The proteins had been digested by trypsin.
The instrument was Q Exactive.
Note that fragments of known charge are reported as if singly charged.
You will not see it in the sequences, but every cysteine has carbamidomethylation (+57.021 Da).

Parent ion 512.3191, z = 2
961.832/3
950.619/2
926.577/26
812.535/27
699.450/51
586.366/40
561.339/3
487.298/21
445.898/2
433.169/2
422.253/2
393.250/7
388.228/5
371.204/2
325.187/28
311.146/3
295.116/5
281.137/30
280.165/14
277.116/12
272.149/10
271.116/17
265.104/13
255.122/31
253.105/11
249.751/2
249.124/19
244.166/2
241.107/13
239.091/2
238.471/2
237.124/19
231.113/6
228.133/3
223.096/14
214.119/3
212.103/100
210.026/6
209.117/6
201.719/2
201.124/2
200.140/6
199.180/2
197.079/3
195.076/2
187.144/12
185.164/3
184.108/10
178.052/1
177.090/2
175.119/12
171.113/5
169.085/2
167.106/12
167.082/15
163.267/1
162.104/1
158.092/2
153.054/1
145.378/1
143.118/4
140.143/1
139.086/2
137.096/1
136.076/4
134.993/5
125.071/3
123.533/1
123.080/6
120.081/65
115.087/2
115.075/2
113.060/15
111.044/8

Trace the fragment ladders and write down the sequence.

Precursor m/z = 512.3191, charge = 2+, neutral mass = 1022.624 Da.

y ladder from the C-terminus, baseline water + proton = 19.018:
y1 175.119: +156.101 = R
y3 388.228: +213.109 = tentatively G + R, or N + V, order unknown
y4 487.298: +99.070 = V
y5 586.366: +99.068 = V
y6 699.450: +113.084 = L/I
y7 812.535: +113.085 = L/I
y8 926.577: +114.042 = N
Gap between the last y ion and the whole peptide (MH+): 97.05 = P

b-ion ladder, read starting at the N-terminus, from a single proton (1.007):
b2 212.103: +211.096 = tentatively N + P, order unknown
b3 325.187: +113.084 = L/I

What the steps support is PNLLVV{213.109}R; they leave the rest open. Any L could be I.

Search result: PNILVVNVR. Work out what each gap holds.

213.109 = NV (calculated 213.111)
Peptide mass: 1022.624 Da (calculated).

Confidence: 99%
Explained peaks:
mz,ion
158.092,y1-NH3
175.119,y1
184.108,a2
195.076,b2-NH3
200.140,int. NI-CO
212.103,b2
214.119,int. VN
228.133,int. NI
325.187,b3
371.204,y3-NH3
388.228,y3
487.298,y4
586.366,y5
699.450,y6
812.535,y7
926.577,y8